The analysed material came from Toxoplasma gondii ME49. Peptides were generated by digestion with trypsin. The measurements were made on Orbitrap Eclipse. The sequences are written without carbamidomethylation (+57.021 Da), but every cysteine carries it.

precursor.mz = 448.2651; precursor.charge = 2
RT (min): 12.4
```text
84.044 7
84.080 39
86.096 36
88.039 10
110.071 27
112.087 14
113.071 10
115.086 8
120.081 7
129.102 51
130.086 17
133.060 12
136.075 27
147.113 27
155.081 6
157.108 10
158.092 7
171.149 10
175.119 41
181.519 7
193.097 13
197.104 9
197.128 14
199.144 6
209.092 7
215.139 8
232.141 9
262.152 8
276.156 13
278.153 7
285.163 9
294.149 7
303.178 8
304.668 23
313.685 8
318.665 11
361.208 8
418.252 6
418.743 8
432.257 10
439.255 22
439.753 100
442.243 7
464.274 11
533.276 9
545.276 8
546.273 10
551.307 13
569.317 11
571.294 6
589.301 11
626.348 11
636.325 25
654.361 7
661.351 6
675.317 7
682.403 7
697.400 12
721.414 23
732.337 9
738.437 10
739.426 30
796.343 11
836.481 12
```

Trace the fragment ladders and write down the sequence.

For precursor m/z 448.2651 and charge 2+: neutral mass 894.516 Da.

The y-ion series, read from the C-terminus, with a start of 19.018 (water plus a proton):
y1 175.119: +156.101 = R
y2 232.141: +57.022 = G
y4 432.257: +200.116 = possibly L/I + S, or T + V
y5 569.317: +137.060 = H
y6 682.403: +113.086 = L/I
y7 739.426: +57.023 = G
Between the last y ion and the whole peptide (MH+): 156.10 = R

Reading the b ions from the N-terminus, with a proton (1.007) as the start:
b(n) 464.274: +463.267 = a gap, left open
b(n) 551.307: +87.033 = S
b(n) 721.414: +170.107 = possibly A + V, or G + L/I
What remains between the final b ion and the whole peptide (MH+, less water)? 156.10 = R

b 551.307 plus y 232.141 differs from the neutral mass plus two protons by 113.08 = L/I

The sequence assigned to this spectrum is RGLHSIGR, and its computed mass is 894.515 Da. The steps do not tell L from I, so the letters chosen there are not shown by the ladders.

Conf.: very high, 99%
Identified fragments:
mz,ion
86.10,immonium L/I
110.07,immonium H
112.09,immonium R-NH3
157.11,y1-H2O
158.09,y1-NH3
175.12,y1
197.10,b2-NH3
232.14,y2
276.16,b5++
285.16,y5++
361.21,b7++
432.26,y4
439.75,p-NH3++
464.27,b4
551.31,b5
569.32,y5
682.40,y6
721.41,b7
739.43,y7